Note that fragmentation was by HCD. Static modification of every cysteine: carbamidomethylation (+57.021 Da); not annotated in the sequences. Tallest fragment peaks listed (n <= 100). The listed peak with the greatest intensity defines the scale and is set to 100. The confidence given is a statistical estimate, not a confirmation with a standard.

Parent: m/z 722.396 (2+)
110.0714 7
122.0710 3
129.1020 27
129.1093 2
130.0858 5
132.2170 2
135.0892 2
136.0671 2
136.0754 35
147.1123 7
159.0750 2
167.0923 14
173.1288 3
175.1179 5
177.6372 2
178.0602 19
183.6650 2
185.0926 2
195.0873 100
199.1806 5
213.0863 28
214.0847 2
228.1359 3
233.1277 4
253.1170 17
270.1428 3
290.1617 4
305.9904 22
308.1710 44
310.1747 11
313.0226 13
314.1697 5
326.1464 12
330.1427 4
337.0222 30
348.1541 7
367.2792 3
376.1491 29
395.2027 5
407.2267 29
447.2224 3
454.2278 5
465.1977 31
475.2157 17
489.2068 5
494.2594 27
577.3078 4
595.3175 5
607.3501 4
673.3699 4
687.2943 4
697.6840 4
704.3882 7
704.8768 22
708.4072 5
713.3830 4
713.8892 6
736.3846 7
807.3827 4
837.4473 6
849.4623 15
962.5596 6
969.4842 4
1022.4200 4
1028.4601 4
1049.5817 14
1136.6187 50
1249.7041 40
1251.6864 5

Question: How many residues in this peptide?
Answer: 13 residues.

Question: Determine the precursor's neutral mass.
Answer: It comes to 1442.777 Da, via (m/z − 1.00728) × 2.

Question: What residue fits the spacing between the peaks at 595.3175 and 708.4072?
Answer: The distance between the peaks is 113.0897, which fits the residue mass of leucine or isoleucine (L/I), 113.0841.

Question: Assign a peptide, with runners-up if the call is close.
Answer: GHLSSLIEISPYK
Assignment confidence: 0.99
Close rivals: none

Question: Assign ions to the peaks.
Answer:
m/z 147.1123: y1
m/z 310.1747: y2
m/z 407.2267: y3
m/z 494.2594: y4
m/z 607.3501: y5
m/z 736.3846: y6
m/z 849.4623: y7
m/z 962.5596: y8
m/z 1049.5817: y9
m/z 1136.6187: y10
m/z 1249.7041: y11
m/z 195.0873: b2
m/z 308.1710: b3
m/z 395.2027: b4
m/z 595.3175: b6
m/z 708.4072: b7
m/z 837.4473: b8
m/z 129.1020: y1-H2O
m/z 130.0858: y1-NH3
m/z 290.1617: b3-H2O
m/z 577.3078: b6-H2O
m/z 167.0923: a2
m/z 713.3830: precursor-H2O++
m/z 713.8892: precursor-NH3++
m/z 185.0926: internal-SP
m/z 330.1427: internal-SPY-H2O
m/z 348.1541: internal-SPY
m/z 110.0714: immonium H
m/z 136.0754: immonium Y

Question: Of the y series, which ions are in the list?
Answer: y1, y2, y3, y4, y5, y6, y7, y8, y9, y10 and y11.

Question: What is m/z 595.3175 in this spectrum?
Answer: Ion b6 is the peak at m/z 595.3175: the first 6 residues (GHLSSL), charge 1+.